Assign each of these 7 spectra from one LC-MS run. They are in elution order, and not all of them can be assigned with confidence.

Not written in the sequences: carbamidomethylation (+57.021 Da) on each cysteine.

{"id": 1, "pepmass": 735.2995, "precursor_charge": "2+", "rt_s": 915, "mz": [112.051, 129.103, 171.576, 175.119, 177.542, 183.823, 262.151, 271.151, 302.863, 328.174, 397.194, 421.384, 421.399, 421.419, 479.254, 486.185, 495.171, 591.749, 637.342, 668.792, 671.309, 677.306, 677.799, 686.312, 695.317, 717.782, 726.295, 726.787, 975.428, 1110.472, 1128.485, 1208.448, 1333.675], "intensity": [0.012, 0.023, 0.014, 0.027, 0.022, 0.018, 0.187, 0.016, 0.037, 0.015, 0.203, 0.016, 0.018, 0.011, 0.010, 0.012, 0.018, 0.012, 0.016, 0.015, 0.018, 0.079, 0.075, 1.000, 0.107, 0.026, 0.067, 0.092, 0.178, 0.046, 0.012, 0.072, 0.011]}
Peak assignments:
y1+ +R 175.12
y2+ +S 262.15
y9+ 975.43
b2+ +NR 271.15
b3+ +G 328.17
b4+ +S[Phospho] 495.17
b11+ 1208.45
b4-H3PO4+ 397.19
b11-H3PO4+ 1110.47
p-H3PO4++ 686.31
p-H2O++ 726.30
p-NH3++ 726.79
Likeliest peptide: NRGS[Phospho]PGGYSHDSR
How sure: 90%
Theoretical neutral mass: 1468.5845 Da
Mass error: -0.0 ppm
Bond coverage: 5 of 12

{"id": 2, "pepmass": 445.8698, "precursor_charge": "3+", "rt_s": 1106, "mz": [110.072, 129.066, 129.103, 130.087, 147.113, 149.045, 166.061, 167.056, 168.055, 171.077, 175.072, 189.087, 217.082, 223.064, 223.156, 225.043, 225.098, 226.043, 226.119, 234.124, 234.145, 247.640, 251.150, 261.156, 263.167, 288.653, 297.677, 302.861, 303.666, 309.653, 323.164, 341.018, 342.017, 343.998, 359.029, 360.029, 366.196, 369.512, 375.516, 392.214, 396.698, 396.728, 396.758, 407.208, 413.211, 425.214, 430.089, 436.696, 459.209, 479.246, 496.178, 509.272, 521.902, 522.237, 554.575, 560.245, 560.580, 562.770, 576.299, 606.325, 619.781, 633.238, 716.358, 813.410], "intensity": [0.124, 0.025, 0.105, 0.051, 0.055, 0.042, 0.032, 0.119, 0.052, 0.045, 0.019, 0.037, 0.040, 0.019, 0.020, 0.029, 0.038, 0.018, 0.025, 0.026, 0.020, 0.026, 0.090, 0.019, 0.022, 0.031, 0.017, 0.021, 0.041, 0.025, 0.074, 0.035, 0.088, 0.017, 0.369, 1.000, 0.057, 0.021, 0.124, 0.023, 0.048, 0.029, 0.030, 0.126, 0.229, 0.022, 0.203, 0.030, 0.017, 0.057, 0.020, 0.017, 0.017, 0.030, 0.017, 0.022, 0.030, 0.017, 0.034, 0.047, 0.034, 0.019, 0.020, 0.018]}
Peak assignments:
y1+ +K 147.11
y2+ +S 234.15
y4+ +SA 392.21
y5+ +S 479.25
y6+ +P 576.30
y6++ 288.65
b2+ +LH 251.15
b4+ +SS 425.21
y1-H2O+ 129.10
y1-NH3+ 130.09
y7-H3PO4++ 323.16
y8-H3PO4+ 716.36
y9-H3PO4+ 813.41
y12-H3PO4++ 562.77
b4-H2O+ 407.21
a2+ 223.16
p-H3PO4+++ 413.21
immonium H 110.07
Likeliest peptide: LHSSPAS[Phospho]PSSASK
How sure: 99%
Theoretical neutral mass: 1334.5868 Da
Mass error: +0.6 ppm
Bond coverage: 7 of 12

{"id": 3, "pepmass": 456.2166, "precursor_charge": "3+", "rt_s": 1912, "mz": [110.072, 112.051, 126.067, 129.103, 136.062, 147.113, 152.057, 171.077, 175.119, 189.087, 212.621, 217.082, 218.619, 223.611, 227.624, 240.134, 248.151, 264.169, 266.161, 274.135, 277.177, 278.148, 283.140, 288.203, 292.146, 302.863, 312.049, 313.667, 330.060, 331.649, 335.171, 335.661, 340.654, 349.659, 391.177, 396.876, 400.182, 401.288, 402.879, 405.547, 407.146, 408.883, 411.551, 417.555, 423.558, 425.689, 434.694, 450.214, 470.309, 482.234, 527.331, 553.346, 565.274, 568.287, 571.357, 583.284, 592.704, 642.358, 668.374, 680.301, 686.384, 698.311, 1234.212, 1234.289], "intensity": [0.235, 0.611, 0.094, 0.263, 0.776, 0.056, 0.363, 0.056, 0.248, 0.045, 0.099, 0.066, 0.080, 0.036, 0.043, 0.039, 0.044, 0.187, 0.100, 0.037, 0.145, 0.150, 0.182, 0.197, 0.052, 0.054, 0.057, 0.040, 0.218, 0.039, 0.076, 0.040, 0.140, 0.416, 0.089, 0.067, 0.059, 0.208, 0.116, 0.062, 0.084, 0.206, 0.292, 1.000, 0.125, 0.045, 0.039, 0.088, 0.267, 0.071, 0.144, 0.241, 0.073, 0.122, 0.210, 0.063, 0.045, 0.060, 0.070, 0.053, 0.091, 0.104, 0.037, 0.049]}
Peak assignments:
y1+ +R 175.12
y2+ +I 288.20
y3+ +L 401.29
y4+ +S[Phospho] 568.29
y5++ +T 335.17
b2+ +HK 266.16
b4+ +SE 482.23
b5+ +T 583.28
b5++ 292.15
b6+ +D 698.31
b6++ 349.66
b7++ +T 400.18
y4-H3PO4+ 470.31
y5-H3PO4+ 571.36
y6-H3PO4+ 686.38
b2-H2O+ 248.15
b5-H2O+ 565.27
b5-H2O++ 283.14
b6-H2O+ 680.30
b6-H2O++ 340.65
b7-H2O++ 391.18
b8-H3PO4++ 434.69
p-H3PO4+++ 423.56
p-H2O+++ 450.21
immonium H 110.07
Likeliest peptide: HKSETDTS[Phospho]LIR
How sure: 99%
Theoretical neutral mass: 1365.6290 Da
Mass error: -0.7 ppm
Bond coverage: 8 of 10

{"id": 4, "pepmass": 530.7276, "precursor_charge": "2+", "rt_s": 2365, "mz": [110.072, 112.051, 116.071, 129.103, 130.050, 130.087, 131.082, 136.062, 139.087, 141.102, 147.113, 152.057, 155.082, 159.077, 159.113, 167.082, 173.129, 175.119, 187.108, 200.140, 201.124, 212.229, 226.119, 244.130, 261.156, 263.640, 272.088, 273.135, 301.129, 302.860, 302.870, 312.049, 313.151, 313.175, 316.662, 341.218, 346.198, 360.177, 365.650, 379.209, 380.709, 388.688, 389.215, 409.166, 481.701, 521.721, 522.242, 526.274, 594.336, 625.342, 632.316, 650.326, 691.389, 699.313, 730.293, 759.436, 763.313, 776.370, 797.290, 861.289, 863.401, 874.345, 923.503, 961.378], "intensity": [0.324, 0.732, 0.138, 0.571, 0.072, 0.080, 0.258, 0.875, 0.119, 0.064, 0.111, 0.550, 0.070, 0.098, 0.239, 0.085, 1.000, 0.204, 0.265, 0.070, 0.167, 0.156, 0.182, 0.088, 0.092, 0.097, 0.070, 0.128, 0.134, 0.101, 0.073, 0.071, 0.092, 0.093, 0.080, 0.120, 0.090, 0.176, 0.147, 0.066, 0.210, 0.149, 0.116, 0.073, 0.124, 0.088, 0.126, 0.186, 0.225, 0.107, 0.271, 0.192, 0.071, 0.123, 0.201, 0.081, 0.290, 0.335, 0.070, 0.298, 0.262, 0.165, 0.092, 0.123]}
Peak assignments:
y1+ +R 175.12
y3+ +GF 379.21
y6+ +PSS[Phospho] 730.29
y6++ 365.65
y7++ +S 409.17
y8+ +G 874.35
y9+ +S 961.38
b2+ +VS 187.11
b3+ +G 244.13
y6-H3PO4+ 632.32
y6-H3PO4++ 316.66
y7-H3PO4++ 360.18
y8-H3PO4+ 776.37
y8-H3PO4++ 388.69
y9-H3PO4+ 863.40
b3-H2O+ 226.12
b4-H2O+ 313.15
a2+ 159.11
p-H2O++ 521.72
Likeliest peptide: VSGSPSS[Phospho]GFR
How sure: 50%
Lower-ranked matches: VSGSPS[Phospho]SGFR, 45%

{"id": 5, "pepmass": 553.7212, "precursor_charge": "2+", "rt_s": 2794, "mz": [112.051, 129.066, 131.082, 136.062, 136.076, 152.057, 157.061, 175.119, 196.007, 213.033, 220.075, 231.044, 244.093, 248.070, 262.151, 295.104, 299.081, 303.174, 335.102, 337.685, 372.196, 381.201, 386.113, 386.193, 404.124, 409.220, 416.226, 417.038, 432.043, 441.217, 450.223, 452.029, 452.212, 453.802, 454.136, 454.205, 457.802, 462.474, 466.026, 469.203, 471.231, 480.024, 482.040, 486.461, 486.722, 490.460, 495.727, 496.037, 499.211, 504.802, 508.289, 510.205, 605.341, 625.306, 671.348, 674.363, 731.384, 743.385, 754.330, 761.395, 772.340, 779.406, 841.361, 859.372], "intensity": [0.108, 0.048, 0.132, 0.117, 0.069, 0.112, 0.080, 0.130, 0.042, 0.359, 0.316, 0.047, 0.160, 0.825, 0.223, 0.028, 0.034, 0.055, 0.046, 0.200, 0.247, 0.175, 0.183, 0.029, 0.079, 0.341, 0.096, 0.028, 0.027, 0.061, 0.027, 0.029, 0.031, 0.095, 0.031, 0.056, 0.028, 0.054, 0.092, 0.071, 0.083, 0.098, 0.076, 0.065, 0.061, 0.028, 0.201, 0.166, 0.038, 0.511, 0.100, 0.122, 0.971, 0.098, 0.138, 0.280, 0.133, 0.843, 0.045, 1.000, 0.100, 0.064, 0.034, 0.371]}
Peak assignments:
y1+ +R 175.12
y2+ +S 262.15
y3+ +F 409.22
y4+ +V 508.29
y5+ +P 605.34
y5++ 303.17
y6+ +S[Phospho] 772.34
y7+ +S 859.37
y8++ +C 510.21
b2+ +SC 248.07
b3+ +S 335.10
y6-H3PO4+ 674.36
y6-H2O+ 754.33
y6-H3PO4++ 337.69
y7-H3PO4+ 761.40
y7-H2O+ 841.36
y7-H3PO4++ 381.20
b4-H3PO4+ 404.12
a2+ 220.08
Likeliest peptide: SCSS[Phospho]PVFSR
How sure: 99%
Theoretical neutral mass: 1105.4264 Da
Mass error: +1.3 ppm
Bond coverage: 8 of 8

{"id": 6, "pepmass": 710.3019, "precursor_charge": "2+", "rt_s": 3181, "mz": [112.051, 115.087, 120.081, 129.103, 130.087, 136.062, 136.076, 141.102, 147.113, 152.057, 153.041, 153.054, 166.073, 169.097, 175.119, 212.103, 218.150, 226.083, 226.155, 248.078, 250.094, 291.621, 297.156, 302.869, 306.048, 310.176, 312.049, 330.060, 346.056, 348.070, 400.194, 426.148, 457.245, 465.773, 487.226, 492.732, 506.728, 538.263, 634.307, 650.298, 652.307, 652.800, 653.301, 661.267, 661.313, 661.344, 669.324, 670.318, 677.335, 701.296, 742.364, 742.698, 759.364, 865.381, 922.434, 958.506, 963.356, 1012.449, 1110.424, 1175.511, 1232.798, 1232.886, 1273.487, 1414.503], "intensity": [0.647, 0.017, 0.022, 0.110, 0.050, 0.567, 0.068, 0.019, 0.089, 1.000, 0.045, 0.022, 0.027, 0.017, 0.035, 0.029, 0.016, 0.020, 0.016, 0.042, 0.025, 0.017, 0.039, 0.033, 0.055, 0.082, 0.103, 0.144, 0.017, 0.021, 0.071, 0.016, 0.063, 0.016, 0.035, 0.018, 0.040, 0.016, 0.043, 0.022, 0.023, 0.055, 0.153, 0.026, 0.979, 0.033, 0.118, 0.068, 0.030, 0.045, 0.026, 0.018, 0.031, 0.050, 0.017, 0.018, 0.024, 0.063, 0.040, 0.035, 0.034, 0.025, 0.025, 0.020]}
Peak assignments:
y1+ +K 147.11
y2+ +Y 310.18
y3+ +F 457.25
y5+ +PD 669.32
b3+ +RQD 400.19
b4+ +S 487.23
b8+ 963.36
b9+ +F 1110.42
b10+ +Y 1273.49
y1-H2O+ 129.10
y1-NH3+ 130.09
y8-H3PO4+ 922.43
b6-H3PO4+ 653.30
b8-H3PO4+ 865.38
b9-H3PO4+ 1012.45
b9-H3PO4++ 506.73
b10-H3PO4+ 1175.51
p-H3PO4++ 661.31
p-H2O++ 701.30
immonium F 120.08
immonium Y 136.08
Likeliest peptide: RQDSPS[Phospho]PDFYK
How sure: 95%
Theoretical neutral mass: 1418.5868 Da
Mass error: +1.8 ppm
Bond coverage: 6 of 10

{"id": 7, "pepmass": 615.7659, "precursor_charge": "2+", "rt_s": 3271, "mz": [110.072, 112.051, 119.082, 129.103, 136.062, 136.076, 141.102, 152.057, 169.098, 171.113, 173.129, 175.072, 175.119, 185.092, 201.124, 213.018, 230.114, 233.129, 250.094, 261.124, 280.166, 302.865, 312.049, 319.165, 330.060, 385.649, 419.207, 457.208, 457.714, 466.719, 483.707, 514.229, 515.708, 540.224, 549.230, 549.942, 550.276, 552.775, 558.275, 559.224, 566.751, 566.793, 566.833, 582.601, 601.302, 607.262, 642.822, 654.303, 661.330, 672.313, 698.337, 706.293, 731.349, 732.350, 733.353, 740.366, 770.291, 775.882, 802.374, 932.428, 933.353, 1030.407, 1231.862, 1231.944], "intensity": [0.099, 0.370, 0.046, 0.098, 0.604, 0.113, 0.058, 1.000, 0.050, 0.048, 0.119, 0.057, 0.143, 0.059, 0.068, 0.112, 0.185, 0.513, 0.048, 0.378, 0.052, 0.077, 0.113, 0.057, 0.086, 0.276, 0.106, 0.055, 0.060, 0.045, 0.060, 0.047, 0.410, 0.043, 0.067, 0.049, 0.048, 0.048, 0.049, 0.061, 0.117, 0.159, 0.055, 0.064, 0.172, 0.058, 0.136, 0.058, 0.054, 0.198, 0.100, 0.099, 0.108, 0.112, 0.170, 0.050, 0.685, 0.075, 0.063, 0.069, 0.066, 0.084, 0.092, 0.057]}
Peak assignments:
y1+ +R 175.12
y3+ +PM[Oxidation] 419.21
y6+ +PSS[Phospho] 770.29
y6++ 385.65
y7+ +Y 933.35
y8+ +P 1030.41
y8++ 515.71
y9++ +S 559.22
b2+ +LS 201.12
y6-H3PO4+ 672.31
y6-CH4SO+ 706.29
y8-H3PO4+ 932.43
y8-H3PO4++ 466.72
y8-CH4SO++ 483.71
b3-H2O+ 280.17
a2+ 173.13
immonium Y 136.08
Likeliest peptide: LSPYPSS[Phospho]PM[Oxidation]R
How sure: 85%
Lower-ranked matches: LSPYPS[Phospho]SPM[Oxidation]R, 10%
Theoretical neutral mass: 1229.5152 Da
Mass error: +1.7 ppm
Bond coverage: 6 of 9

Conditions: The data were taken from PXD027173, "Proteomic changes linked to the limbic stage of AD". The sample under study is from Homo sapiens. Cryostat sections lysed in SDS/DTT, alkylated, ethanol precipitated; lysines chemically acetylated with NAS-d3 for global/acetylome, or Fe(III)-IMAC phosphopeptide enrichment; tryptic digestion; nanoLC C18 on Q Exactive HF-X, top20 or top15 DDA. Digestion: trypsin. Note that fragmentation was by HCD.